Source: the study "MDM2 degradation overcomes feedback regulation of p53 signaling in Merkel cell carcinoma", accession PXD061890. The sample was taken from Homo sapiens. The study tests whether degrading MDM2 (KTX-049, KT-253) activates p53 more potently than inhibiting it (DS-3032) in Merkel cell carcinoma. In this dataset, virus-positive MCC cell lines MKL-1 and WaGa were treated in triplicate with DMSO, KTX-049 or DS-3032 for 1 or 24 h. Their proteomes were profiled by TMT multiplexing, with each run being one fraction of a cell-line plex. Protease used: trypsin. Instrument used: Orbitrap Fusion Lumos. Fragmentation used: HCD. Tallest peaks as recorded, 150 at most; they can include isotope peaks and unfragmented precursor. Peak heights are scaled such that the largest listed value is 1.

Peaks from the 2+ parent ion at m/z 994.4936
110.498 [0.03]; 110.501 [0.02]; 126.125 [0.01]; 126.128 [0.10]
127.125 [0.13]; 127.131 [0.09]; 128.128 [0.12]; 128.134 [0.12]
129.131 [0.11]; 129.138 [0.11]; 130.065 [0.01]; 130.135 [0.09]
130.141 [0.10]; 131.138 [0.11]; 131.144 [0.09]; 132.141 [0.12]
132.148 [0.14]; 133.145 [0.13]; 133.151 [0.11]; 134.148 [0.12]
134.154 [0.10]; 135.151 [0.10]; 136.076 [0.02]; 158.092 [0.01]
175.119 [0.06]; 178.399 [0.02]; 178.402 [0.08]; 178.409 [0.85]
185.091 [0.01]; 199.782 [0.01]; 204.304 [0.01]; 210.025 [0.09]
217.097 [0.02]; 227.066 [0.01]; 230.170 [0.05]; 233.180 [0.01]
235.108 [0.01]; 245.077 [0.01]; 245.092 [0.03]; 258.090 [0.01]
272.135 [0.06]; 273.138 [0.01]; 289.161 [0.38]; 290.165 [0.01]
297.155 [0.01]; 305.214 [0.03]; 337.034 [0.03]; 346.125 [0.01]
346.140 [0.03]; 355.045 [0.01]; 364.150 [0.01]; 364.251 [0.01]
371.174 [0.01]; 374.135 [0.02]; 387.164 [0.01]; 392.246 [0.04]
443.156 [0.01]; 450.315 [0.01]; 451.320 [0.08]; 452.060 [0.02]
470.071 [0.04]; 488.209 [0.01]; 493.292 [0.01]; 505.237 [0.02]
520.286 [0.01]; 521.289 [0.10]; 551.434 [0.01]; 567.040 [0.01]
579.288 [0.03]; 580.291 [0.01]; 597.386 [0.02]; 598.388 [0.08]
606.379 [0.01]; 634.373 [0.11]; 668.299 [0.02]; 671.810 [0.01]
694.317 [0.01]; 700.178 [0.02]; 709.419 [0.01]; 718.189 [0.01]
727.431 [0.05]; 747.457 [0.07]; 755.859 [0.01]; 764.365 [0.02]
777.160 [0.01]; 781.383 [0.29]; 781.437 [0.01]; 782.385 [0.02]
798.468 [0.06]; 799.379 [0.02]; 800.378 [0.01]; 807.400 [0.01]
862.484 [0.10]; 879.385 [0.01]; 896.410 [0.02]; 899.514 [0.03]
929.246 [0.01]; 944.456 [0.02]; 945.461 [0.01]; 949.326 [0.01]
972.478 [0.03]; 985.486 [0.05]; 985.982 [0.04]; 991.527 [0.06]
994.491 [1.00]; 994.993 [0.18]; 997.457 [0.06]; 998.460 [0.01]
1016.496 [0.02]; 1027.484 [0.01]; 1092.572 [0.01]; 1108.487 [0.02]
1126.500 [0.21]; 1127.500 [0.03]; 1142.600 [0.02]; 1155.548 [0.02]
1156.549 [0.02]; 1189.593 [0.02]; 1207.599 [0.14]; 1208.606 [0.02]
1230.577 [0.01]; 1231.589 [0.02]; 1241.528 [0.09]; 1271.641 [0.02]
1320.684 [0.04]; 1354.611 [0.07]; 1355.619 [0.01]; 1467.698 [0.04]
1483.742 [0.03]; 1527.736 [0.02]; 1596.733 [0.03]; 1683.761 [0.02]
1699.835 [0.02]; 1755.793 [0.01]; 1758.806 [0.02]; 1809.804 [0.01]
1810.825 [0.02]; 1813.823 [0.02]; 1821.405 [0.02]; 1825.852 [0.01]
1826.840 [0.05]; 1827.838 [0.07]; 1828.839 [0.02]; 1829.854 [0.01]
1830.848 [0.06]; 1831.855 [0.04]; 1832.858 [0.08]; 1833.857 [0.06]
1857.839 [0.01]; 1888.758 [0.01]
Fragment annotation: 175.119 [y1] | 289.161 [y2] | 505.237 [y4] | 668.299 [y5] | 781.383 [y6] | 896.410 [y7] | 997.457 [y8] | 1126.500 [y9] | 1241.528 [y10] | 1354.611 [y11] | 1467.698 [y12] | 1596.733 [y13] | 392.246 [b1] | 521.289 [b2] | 634.373 [b3] | 747.457 [b4] | 862.484 [b5] | 991.527 [b6] | 1092.572 [b7] | 1207.599 [b8] | 1320.684 [b9] | 1483.742 [b10] | 1699.835 [b12] | 158.092 [y1-NH3] | 272.135 [y2-NH3] | 387.164 [y3-NH3] | 488.209 [y4-NH3] | 879.385 [y7-NH3] | 1108.487 [y9-H2O] | 1189.593 [b8-H2O] | 364.251 [a1] | 493.292 [a2] | 606.379 [a3] | 985.486 [parent-H2O^2] | 994.491 [parent^2] | 227.066 [int(DE-H2O)] | 245.077 [int(DE)] | 346.125 [int(DET)] | 136.076 [immonium Y] | 305.214 [tag ion] | 126.125 [reporter ion] | 126.128 [reporter ion] | 127.125 [reporter ion] | 127.131 [reporter ion] | 128.128 [reporter ion] | 128.134 [reporter ion] | 129.131 [reporter ion] | 129.138 [reporter ion] | 130.135 [reporter ion] | 130.141 [reporter ion] | 131.138 [reporter ion] | 131.144 [reporter ion] | 132.141 [reporter ion] | 132.148 [reporter ion] | 133.145 [reporter ion] | 133.151 [reporter ion] | 134.148 [reporter ion] | 134.154 [reporter ion] | 135.151 [reporter ion] | 273.138 [y2-NH3 isotope] | 290.165 [y2 isotope] | 782.385 [y6 isotope] | 985.982 [parent-H2O^2 isotope] | 994.993 [parent^2 isotope] | 998.460 [y8 isotope] | 1127.500 [y9 isotope] | 1208.606 [b8 isotope] | 1355.619 [y11 isotope]
Proposed peptide: (+304.21)-SEILDETDLYTDNR (almost certain)
Molecular formula: C78[13C]7H135N19[15N]2O33
Precursor mass error: +1.0 ppm
Precursor neutral mass: 1986.973 Da